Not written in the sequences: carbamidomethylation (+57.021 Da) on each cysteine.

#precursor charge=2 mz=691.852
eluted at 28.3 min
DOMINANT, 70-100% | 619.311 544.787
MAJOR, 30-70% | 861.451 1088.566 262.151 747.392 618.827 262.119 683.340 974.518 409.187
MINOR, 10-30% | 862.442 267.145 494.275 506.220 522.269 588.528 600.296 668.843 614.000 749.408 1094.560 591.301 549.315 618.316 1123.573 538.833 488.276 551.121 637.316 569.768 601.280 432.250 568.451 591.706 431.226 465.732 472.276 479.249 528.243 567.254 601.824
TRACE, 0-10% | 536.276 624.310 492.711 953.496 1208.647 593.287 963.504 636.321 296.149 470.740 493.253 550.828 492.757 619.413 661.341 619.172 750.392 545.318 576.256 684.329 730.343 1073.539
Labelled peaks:
ion	m/z
int(FN)	262.119
y2	262.151
a2	267.145
b3	409.187
y7++	431.226
y8-NH3++	479.249
a4	494.275
y4	506.220
b4	522.269
y9-NH3++	536.276
y9++	544.787
y10++	618.316
y5	619.311
b5	636.321
prec-NH3++	683.340
y6	747.392
y7	861.451
y8	974.518
y9	1088.566
Peptide candidates:
1) FFNLNKLEDSR - 0.99
Theoretical neutral mass: 1381.6990 Da | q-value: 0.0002 | Precursor neutral mass: 1381.689 Da

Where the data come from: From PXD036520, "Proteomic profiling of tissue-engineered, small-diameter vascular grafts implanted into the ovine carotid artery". In terms of species, the sample is from Ovis aries. Protease used: trypsin. Spectra from timsTOF Pro.